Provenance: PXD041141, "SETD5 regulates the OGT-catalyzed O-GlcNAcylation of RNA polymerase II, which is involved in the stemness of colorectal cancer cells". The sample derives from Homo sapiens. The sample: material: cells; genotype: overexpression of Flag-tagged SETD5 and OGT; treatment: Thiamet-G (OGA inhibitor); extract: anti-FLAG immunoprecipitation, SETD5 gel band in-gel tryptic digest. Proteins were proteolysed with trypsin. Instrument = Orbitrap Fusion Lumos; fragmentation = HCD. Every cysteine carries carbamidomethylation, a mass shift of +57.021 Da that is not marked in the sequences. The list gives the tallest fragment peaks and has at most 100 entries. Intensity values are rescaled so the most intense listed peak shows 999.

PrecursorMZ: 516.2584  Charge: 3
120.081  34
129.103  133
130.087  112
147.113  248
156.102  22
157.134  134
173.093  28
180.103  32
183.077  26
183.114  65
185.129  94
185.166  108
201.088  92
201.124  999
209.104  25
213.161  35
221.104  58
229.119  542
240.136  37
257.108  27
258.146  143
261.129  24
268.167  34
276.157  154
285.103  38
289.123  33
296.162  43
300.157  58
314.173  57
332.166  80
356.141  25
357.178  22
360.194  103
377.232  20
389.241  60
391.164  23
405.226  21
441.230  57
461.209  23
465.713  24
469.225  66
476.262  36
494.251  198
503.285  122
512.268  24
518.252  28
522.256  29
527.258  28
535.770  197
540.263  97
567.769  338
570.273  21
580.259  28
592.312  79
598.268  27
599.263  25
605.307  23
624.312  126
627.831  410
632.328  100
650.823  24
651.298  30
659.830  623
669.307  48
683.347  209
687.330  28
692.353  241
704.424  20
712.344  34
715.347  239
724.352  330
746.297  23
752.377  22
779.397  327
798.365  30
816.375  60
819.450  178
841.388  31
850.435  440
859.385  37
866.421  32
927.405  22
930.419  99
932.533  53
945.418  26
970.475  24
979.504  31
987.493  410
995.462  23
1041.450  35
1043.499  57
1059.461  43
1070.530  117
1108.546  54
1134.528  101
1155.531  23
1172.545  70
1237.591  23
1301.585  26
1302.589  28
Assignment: VEAIM(+15.99)HAFENLEK
Conf.: very strong
Elemental formula: C68H107N17O22S | Explained intensity: 76% | Cleavages seen: 12 of 12 | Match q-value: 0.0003 | Protein: Histone-lysine N-methyltransferase SETD5 (SETD5, Q9C0A6) | Residues: 515-527 | Taxon: Homo sapiens | Measured neutral mass: 1545.753 Da
Fragment assignments: 201.124 is a2, 659.830 is y11^2, 229.119 is b2, 850.435 is y7, 627.831 is y11-64^2, 987.493 is y8, 567.769 is y9^2, 724.352 is y12^2, 779.397 is y6, 147.113 is y1, 692.353 is y12-64^2, 715.347 is y12-18^2, 494.251 is y8^2, 535.770 is y9-64^2, 276.157 is y2, 258.146 is y2-18, 157.134 is AI-28 internal, 129.103 is y1-18, 624.312 is y10^2, 503.285 is y4, 1070.530 is y9-64, 130.087 is y1-17, 1134.528 is y9, 632.328 is y5, 185.129 is AI internal, 201.088 is EA internal, 332.166 is AIM(+15.99) internal, 592.312 is y10-64^2, 469.225 is AIM(+15.99)H internal, 389.241 is y3, 300.157 is b3, 314.173 is EAI internal, 296.162 is EAI-18 internal, 285.103 is M(+15.99)H internal, 120.081 is F immonium, 173.093 is EA-28 internal, 257.108 is M(+15.99)H-28 internal, 183.077 is EA-18 internal, 356.141 is M(+15.99)HA internal, 209.104 is HA internal, 970.475 is y8-17, 650.823 is y11-18^2, 261.129 is IM(+15.99) internal, 461.209 is EAIM(+15.99) internal, 391.164 is FEN internal, 357.178 is ENL internal